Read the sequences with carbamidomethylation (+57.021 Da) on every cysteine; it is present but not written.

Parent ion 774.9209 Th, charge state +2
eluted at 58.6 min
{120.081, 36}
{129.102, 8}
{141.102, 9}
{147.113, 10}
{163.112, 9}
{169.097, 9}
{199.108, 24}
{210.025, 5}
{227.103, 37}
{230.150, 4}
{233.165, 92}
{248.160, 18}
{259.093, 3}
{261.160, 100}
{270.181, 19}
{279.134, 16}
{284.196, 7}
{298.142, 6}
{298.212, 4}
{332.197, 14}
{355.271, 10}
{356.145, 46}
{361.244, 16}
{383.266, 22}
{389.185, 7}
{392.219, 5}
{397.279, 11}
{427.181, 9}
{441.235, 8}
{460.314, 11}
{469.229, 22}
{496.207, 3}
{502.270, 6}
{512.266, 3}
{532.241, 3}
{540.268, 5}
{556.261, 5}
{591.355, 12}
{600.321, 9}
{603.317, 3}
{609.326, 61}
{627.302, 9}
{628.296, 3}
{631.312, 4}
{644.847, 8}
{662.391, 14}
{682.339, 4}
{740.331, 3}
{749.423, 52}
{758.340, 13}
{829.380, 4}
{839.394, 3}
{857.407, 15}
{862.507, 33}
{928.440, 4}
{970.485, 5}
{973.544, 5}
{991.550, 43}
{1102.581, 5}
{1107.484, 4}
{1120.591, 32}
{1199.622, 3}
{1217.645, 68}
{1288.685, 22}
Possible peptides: {"IFAPEEISAMVLTK": "99%"}
PTMs: none
Chemical formula: C71H117N15O21S
Calculated mass: 1547.8269 Da
Error: +0.2 ppm
Explained intensity: 81%
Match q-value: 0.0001
Residues whose order the peaks leave open: I1-F2
Fragment ions:
261.160 b2
233.165 a2
1217.645 y11
609.326 y11 2+
749.423 y7
356.145 internal-PEE
991.550 y9
227.103 internal-PE
120.081 immonium F
862.507 y8
1120.591 y10
199.108 internal-PE-CO
1288.685 y12
469.229 internal-PEEI
248.160 y2
361.244 y3
332.197 b3
662.391 y6
591.355 y5
460.314 y4
147.113 y1
600.321 y11-H2O 2+
169.097 internal-AP
427.181 internal-APEE
141.102 internal-AP-CO
627.302 internal-PEEISA
644.847 y12 2+
129.102 y1-H2O
389.185 internal-SAMV
298.142 internal-APE
556.261 internal-PEEIS
973.544 y9-H2O
1102.581 y10-H2O
230.150 y2-H2O
259.093 internal-EE

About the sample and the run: Digestion of the proteins employed trypsin. The peptide ions were fragmented by HCD; the mass spectrometer was Q Exactive.